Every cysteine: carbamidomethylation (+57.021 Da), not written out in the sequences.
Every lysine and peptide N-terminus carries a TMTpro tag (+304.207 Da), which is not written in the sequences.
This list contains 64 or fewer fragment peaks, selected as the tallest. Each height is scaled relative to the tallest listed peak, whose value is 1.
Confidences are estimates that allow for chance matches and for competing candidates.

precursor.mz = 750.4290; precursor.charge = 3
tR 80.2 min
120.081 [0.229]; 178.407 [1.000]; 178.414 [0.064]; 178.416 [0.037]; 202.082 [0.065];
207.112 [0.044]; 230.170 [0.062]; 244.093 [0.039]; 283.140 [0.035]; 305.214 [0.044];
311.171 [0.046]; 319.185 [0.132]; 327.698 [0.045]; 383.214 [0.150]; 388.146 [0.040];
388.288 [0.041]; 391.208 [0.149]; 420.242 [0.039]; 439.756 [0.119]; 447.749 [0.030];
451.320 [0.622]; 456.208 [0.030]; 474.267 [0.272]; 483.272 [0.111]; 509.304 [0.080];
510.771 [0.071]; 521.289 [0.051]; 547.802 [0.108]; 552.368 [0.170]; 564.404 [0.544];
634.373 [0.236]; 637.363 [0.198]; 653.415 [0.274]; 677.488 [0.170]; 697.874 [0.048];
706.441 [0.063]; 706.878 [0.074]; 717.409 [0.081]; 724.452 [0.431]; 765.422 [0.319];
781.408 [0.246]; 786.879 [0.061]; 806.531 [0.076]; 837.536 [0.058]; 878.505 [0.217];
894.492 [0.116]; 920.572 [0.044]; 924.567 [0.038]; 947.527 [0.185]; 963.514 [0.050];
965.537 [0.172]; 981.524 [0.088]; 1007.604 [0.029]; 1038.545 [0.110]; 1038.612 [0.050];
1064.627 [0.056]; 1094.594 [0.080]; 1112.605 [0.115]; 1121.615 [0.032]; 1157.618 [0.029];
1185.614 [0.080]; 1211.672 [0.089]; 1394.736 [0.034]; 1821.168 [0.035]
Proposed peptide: GFQQISFVNSIATTK (0.99)
PTMs: only the fixed ones
Formula: C90[13C]14H167N21[15N]4O29
Calculated mass: 2248.2713 Da
Bonds covered: 13 of 14
Marked peaks: imm. F 120.081 | int. NS 202.082 | cleaved tag 305.214 | y1 451.320 | b2 509.304 | y2 552.368 | b3 637.363 | y3 653.415 | y4-H2O 706.441 | y4 724.452 | b4 765.422 | y5 837.536 | b5 878.505 | y6 924.567 | b6-H2O 947.527 | b6 965.537 | y7 1038.612 | b7-H2O 1094.594 | b7 1112.605 | b8 1211.672 | b10-H2O 1394.736

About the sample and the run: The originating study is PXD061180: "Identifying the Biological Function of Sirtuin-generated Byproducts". The sample was taken from Homo sapiens. Sample conditions: strain: HCT116; material: cell lysate; extract: soluble fraction after 48-58 °C heat gradient; multiplexed treatments: water control, O-acetyl-ADP-ribose, ADP-ribose, nicotinamide, NAD, AMP (1 mM each). The digesting enzyme was trypsin. Note that the data were acquired on Orbitrap Fusion Lumos with HCD fragmentation.